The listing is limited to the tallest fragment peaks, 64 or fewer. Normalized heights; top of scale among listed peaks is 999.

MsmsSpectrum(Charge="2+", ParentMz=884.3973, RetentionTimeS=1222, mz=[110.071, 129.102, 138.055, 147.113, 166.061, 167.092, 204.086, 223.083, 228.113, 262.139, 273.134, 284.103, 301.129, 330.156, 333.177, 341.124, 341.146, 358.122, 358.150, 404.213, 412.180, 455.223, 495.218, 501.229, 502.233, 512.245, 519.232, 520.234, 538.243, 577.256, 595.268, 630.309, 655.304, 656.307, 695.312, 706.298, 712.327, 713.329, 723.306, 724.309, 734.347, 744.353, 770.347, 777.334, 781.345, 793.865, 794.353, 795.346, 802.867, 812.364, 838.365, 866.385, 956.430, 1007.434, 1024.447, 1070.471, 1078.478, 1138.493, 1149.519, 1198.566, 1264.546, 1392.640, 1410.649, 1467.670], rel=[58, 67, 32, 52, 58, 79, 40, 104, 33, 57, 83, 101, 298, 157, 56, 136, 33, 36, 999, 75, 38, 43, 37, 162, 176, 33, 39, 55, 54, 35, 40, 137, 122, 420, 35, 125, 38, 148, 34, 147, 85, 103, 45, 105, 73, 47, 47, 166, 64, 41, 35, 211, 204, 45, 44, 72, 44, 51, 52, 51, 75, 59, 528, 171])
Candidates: unidentified
Precursor neutral mass: 1766.780 Da

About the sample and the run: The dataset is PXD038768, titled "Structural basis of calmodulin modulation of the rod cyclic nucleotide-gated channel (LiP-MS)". The sample comes from Bos taurus. Sample details: material: rod outer segment membranes. The sample was digested using trypsin. Fragmentation was carried out by HCD, with Orbitrap Exploris 480 as the instrument.